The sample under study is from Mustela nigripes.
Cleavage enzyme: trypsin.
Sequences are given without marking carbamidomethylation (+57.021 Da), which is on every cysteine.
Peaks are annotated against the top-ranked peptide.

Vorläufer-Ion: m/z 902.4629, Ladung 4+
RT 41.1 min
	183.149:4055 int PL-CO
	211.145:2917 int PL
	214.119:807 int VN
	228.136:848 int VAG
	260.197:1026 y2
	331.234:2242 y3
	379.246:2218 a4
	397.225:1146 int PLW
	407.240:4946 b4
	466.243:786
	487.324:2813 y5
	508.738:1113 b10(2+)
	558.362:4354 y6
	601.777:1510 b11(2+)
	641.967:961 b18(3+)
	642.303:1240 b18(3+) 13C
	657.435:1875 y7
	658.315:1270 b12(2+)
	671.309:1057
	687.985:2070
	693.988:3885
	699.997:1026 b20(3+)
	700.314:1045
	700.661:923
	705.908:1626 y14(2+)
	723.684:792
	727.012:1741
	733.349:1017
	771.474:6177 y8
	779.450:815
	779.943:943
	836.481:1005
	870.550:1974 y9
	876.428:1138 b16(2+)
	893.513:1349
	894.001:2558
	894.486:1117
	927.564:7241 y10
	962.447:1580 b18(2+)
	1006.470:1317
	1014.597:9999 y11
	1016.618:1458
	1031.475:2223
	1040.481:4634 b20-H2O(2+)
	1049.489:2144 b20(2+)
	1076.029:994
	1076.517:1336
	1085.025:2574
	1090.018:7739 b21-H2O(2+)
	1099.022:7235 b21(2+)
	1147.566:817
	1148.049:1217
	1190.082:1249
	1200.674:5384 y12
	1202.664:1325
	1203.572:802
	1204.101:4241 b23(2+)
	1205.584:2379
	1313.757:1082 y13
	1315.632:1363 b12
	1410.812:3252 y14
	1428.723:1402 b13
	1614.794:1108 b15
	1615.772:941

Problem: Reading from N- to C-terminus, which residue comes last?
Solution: K, that is, lysine.

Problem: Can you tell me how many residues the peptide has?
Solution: It has 35 residues.

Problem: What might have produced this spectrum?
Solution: {"LGVHPASCHGWIIGEHGDSSVPLWSGVNVAGVALK": 0.99}